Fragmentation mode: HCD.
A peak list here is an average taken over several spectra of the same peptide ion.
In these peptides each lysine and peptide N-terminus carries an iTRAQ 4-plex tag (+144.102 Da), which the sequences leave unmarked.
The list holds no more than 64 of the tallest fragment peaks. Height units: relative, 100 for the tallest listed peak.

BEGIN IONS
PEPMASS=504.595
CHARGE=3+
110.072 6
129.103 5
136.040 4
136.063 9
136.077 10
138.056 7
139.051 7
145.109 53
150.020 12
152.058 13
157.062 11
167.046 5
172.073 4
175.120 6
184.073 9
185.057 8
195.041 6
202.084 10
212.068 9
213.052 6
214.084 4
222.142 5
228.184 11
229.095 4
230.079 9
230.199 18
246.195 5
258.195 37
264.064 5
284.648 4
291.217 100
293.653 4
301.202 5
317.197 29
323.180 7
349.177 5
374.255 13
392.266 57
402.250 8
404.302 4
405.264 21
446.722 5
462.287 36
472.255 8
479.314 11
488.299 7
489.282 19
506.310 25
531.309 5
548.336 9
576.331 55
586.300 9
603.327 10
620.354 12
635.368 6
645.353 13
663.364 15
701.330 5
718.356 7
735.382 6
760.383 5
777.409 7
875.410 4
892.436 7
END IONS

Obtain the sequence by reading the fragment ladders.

The precursor sits at m/z 504.595 with charge 3+, so the neutral mass is 1510.763 Da.

Starting from water plus a proton (19.018), the y series reads from the C-terminus:
y1 291.217: +272.199 = K(+144.10)
y2 392.266: +101.049 = T
y3 506.310: +114.044 = N
y4 620.354: +114.044 = N
y5 735.382: +115.028 = D
From the final y ion to the whole peptide (MH+): 776.39 = a gap (residues unknown)

Series: b; read from: N-terminus; start: a proton (1.007):
b1 258.195: +257.188 = L/I with the terminal +144.10
b2 405.264: +147.069 = F
b3 462.287: +57.023 = G
b4 576.331: +114.044 = N
b5 663.364: +87.033 = S
b6 777.409: +114.045 = N
b7 892.436: +115.027 = D

So the match is LFGNSNDNNTK, and its mass works out to 1510.762 Da. The masses do not tell L from I, so that choice is not read from the ladders.

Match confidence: almost certain
Ions assigned: 145.109 = cleaved tag | 172.073 = internal-GN | 184.073 = internal-NS-18 | 202.084 = internal-NS | 229.095 = internal-NN | 230.079 = internal-ND | 230.199 = a1 | 258.195 = b1 | 291.217 = y1 | 374.255 = y2-18 | 392.266 = y2 | 405.264 = b2 | 462.287 = b3 | 488.299 = y3-18 | 489.282 = y3-17 | 506.310 = y3 | 548.336 = a4 | 576.331 = b4 | 603.327 = y4-17 | 620.354 = y4 | 635.368 = a5 | 645.353 = b5-18 | 663.364 = b5 | 718.356 = y5-17 | 735.382 = y5 | 760.383 = b6-17 | 777.409 = b6 | 875.410 = b7-17 | 892.436 = b7